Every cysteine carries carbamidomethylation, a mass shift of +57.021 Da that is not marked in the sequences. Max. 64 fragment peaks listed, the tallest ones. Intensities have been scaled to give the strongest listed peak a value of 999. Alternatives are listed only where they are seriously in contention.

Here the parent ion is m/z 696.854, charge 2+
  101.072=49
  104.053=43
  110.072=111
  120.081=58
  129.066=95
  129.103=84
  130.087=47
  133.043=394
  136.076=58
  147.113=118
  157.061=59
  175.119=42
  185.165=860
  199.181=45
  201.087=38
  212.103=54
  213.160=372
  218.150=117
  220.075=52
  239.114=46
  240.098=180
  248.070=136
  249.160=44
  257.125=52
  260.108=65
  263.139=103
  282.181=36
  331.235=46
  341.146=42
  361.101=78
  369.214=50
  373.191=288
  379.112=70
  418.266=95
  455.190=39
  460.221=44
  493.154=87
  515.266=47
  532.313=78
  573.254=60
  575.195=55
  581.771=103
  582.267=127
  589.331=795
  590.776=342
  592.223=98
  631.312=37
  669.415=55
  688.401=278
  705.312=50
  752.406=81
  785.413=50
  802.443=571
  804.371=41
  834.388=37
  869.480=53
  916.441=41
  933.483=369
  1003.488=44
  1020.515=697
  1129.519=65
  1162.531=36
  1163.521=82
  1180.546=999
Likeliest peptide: LVCSMNVGNSLAK (0.99)
Modified residues: only the fixed ones | Elemental formula: C57H101N17O19S2 | Explained intensity: 81% | From protein: Zinc finger protein 548 (ZNF548, Q8NEK5) | Residues: 504-516 | Species: Homo sapiens | Precursor neutral mass: 1391.693 Da | Order taken from the database: L1-V2
Explained peaks:
  101.072=49 (?)
  104.053=43 (Imm-M)
  110.072=111 (?)
  120.081=58 (?)
  129.066=95 (?)
  129.103=84 (y1-H2O)
  130.087=47 (y1-NH3)
  133.043=394 (Imm-C(cam))
  136.076=58 (?)
  147.113=118 (y1)
  157.061=59 (?)
  175.119=42 (?)
  185.165=860 (a2)
  199.181=45 (?)
  201.087=38 (?)
  212.103=54 (?)
  213.160=372 (b2)
  218.150=117 (y2)
  220.075=52 (int(CS-CO))
  239.114=46 (?)
  240.098=180 (?)
  248.070=136 (int(CS))
  249.160=44 (?)
  257.125=52 (?)
  260.108=65 (int(VC))
  263.139=103 (?)
  282.181=36 (?)
  331.235=46 (y3)
  341.146=42 (?)
  361.101=78 (int(CSM-H2O))
  369.214=50 (?)
  373.191=288 (b3)
  379.112=70 (int(CSM))
  418.266=95 (y4)
  455.190=39 (?)
  460.221=44 (b4)
  493.154=87 (int(CSMN))
  515.266=47 (?)
  532.313=78 (y5)
  573.254=60 (b5-H2O)
  575.195=55 (?)
  581.771=103 (y11-H2O++)
  582.267=127 (y11-NH3++)
  589.331=795 (y6)
  590.776=342 (y11++)
  592.223=98 (?)
  631.312=37 (?)
  669.415=55 (?)
  688.401=278 (y7)
  705.312=50 (b6)
  752.406=81 (?)
  785.413=50 (y8-NH3)
  802.443=571 (y8)
  804.371=41 (b7)
  834.388=37 (?)
  869.480=53 (?)
  916.441=41 (?)
  933.483=369 (y9)
  1003.488=44 (y10-NH3)
  1020.515=697 (y10)
  1129.519=65 (?)
  1162.531=36 (y11-H2O)
  1163.521=82 (y11-NH3)
  1180.546=999 (y11)

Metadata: Sample from Homo sapiens. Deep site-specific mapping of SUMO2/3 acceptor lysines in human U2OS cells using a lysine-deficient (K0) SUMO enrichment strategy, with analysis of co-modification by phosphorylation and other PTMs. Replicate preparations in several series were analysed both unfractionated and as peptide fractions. Sample conditions: strain: U2OS; material: cells; method: Q Exactive HF. Digestion of the proteins employed trypsin. Fragmentation type: HCD.